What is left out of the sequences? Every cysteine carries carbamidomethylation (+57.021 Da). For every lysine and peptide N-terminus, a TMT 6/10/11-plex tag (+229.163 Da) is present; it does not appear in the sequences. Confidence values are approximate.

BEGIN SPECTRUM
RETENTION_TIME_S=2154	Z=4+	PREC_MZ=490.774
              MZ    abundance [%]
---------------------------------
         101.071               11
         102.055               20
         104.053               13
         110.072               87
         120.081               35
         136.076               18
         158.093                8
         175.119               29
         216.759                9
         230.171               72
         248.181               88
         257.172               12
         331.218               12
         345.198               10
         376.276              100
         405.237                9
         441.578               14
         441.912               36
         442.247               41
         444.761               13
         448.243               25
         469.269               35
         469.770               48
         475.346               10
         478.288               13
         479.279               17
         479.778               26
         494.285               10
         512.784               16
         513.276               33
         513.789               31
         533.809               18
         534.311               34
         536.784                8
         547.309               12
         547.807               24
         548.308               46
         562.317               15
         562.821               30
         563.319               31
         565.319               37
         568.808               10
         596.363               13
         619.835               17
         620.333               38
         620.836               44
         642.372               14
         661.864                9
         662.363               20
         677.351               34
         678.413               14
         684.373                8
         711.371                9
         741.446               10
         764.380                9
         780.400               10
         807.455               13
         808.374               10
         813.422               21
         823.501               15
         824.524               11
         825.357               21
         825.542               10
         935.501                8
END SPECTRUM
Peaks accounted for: {"imm. Q": 101.071, "imm. E": 102.055, "imm. H": 110.072, "imm. F": 120.081, "cleaved tag": 230.171, "y2++": 257.172, "b1+": 331.218, "y1+": 376.276, "y5++": 444.761, "b2+": 478.288, "b7++": 536.784, "b3-H2O+": 547.309, "b3+": 565.319, "y7-NH3++": 568.808, "y3+": 642.372, "y4+": 741.446, "b5+": 807.455, "b6+": 935.501}
Assignment: TFSLEQHFVEHK (prob. 0.99)
Mods: only the fixed ones
Order taken from the database: L4-E5

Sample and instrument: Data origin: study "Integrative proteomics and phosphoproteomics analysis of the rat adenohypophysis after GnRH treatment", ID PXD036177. Sample source (organism): Rattus norvegicus. Experimental condition: material: adenohypophysis; multiplexed conditions: negative control and GnRH (gonadorelin) treated. For digestion, trypsin was used. Mass spectrometer: Q Exactive HF. Fragmentation method: HCD.